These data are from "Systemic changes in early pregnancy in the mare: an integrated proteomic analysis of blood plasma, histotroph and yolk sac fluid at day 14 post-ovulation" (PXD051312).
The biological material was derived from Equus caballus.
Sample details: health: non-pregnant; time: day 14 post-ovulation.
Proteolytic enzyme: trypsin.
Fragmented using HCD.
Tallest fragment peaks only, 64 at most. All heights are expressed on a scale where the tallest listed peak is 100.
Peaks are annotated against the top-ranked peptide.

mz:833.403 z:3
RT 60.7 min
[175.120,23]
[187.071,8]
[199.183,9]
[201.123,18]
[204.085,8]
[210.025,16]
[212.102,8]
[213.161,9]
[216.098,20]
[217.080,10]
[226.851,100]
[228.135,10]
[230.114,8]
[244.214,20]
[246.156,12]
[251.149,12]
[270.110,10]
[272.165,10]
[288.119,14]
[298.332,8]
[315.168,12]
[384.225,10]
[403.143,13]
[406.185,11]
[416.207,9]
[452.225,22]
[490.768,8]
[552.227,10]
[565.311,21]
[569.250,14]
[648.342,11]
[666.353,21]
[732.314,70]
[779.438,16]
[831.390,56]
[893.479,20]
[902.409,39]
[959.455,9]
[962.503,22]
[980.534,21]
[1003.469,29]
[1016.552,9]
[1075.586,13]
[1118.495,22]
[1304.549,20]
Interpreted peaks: [(175.120, "y1"), (246.156, "y2"), (406.185, "y3"), (569.250, "y4"), (732.314, "y5"), (831.390, "y6"), (902.409, "y7"), (1003.469, "y8"), (1118.495, "y9"), (1304.549, "y11"), (216.098, "b2"), (315.168, "b3"), (452.225, "b4"), (565.311, "b5"), (666.353, "b6"), (779.438, "b7"), (893.479, "b8"), (980.534, "b9"), (490.768, "b9^2+"), (552.227, "y4-NH3"), (648.342, "b6-H2O"), (962.503, "b9-H2O"), (1075.586, "b10-H2O"), (187.071, "int GE"), (201.123, "int SL"), (217.080, "int DT"), (228.135, "int QV"), (251.149, "int HL"), (270.110, "int TGE-H2O"), (288.119, "int TGE")]
Best hit: SQVHLTLNSLTGEDTAVYYC(cam)AR
Certainty: 0.75
Next best: other (0.25)